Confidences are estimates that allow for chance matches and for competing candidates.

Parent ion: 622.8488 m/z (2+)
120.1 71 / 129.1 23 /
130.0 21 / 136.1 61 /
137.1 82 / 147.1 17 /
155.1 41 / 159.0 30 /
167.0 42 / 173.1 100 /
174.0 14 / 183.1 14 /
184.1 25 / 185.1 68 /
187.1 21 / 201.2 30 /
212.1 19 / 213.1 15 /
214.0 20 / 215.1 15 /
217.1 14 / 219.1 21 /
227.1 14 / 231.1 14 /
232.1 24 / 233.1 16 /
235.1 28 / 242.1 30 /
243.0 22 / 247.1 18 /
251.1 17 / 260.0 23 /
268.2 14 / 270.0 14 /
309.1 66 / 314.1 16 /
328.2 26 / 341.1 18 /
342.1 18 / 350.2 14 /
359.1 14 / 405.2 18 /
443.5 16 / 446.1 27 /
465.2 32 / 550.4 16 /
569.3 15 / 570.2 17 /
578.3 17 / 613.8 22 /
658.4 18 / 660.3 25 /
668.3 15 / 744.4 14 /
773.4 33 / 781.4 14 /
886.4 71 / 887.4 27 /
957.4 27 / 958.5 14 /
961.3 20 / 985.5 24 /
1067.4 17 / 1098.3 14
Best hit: QMVIDVLHPGK[Label:13C(6)15N(2)]
Match probability: 99%
PTMs: a heavy SILAC label on K11
Molecular formula: C49[13C]6H93N13[15N]2O15S
Precursor error: -0.6 ppm
Intensity explained: 37%
Cleavages seen: 8 of 10
Source protein: Small ribosomal subunit protein eS24 (RPS24, P62847)
Residues: 22-32
Taxon: Homo sapiens
Order not shown by the fragments: Q1-M2, V6-L7
Ion assignments:
m/z 137.1: y1-H2O
m/z 886.4: y8
m/z 309.1: y3
m/z 155.1: y1
m/z 773.4: y7
m/z 242.1: b2-H2O
m/z 446.1: y4
m/z 887.4: y8 M+1
m/z 985.5: y9
m/z 232.1: a2
m/z 260.0: b2
m/z 613.8: prec-H2O++
m/z 212.1: y2
m/z 342.1: b3-NH3
m/z 658.4: y6
m/z 341.1: b3-H2O
m/z 570.2: b5-NH3
m/z 569.3: b5-H2O
m/z 668.3: b6-H2O
m/z 359.1: b3
m/z 781.4: b7-H2O

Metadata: The sample under study is from Homo sapiens. Which instrument? Orbitrap Fusion. Fragment masses are of low resolution, good to about 0.5 m/z.